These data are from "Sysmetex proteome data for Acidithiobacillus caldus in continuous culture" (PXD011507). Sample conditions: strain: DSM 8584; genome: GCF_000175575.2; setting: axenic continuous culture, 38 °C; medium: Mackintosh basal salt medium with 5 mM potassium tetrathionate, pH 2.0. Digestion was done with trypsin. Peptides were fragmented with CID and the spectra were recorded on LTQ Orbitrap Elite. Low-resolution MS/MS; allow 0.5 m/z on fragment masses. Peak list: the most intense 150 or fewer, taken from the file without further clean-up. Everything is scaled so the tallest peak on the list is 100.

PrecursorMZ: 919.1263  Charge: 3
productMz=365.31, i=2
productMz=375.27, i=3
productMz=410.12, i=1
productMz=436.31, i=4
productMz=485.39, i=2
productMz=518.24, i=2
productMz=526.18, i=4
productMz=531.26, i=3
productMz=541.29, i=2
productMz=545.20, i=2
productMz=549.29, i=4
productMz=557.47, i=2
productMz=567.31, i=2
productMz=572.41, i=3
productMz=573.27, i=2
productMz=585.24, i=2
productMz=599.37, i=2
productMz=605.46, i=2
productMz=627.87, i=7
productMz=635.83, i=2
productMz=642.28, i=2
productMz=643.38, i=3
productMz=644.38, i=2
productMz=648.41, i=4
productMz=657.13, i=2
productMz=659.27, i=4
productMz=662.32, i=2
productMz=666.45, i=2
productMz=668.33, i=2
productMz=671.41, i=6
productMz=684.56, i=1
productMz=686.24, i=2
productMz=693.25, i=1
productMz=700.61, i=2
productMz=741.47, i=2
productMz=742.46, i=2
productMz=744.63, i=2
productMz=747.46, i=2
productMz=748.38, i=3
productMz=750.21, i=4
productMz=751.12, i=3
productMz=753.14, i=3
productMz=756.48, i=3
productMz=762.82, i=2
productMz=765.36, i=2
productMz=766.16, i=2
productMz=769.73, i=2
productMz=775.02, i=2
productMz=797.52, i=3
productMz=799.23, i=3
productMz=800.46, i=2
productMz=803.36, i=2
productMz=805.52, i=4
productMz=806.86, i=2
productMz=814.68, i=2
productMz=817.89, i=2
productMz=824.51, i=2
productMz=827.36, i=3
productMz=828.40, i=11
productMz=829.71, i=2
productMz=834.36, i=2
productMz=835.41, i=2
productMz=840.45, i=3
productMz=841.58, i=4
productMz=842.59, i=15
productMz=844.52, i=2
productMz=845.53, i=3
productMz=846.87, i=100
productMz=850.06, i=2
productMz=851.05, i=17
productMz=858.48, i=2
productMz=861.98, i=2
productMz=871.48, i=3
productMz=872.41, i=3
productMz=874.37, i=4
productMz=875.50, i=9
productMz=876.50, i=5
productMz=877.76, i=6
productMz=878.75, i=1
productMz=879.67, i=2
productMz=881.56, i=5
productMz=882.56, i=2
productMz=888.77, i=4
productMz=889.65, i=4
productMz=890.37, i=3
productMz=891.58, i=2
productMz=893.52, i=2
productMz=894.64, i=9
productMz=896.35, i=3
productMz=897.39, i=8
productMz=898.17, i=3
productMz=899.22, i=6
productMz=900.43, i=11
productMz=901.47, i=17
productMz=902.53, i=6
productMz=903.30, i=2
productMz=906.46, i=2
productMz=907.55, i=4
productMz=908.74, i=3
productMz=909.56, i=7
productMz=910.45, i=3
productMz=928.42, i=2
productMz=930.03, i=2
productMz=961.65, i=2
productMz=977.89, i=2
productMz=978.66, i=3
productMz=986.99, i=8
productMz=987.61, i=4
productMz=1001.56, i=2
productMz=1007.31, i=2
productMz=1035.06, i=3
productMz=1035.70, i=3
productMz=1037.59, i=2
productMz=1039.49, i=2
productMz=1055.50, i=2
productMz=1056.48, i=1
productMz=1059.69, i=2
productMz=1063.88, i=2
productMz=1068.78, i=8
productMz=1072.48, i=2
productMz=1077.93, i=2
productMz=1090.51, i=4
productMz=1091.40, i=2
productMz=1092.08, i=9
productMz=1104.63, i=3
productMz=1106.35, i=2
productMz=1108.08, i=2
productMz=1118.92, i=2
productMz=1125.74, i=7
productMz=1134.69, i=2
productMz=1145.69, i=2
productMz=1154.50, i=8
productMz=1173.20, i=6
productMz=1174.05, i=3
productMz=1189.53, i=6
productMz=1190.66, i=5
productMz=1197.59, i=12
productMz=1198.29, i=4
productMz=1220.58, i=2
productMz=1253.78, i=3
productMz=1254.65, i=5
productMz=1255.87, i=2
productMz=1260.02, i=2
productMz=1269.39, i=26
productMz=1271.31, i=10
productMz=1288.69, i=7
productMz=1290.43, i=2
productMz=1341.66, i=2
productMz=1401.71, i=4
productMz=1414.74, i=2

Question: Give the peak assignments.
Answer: 572.41: y4; 643.38: y5; 756.48: y6; 851.05: y15^2; 871.48: y7; 875.50: y24-H2O^3; 894.64: y16^2; 897.39: b8; 986.99: y18^2; 1055.50: b10; 1197.59: y22^2; 1254.65: y11; 1271.31: y23^2; 1414.74: b13

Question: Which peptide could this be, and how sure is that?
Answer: LTFSGNYNASPVYSPTGQDIAFIHR
Confidence: confident

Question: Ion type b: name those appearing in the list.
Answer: b8, b10 and b13.

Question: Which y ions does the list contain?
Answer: y4, y5, y6, y7, y11, y15, y16, y18, y22 and y23.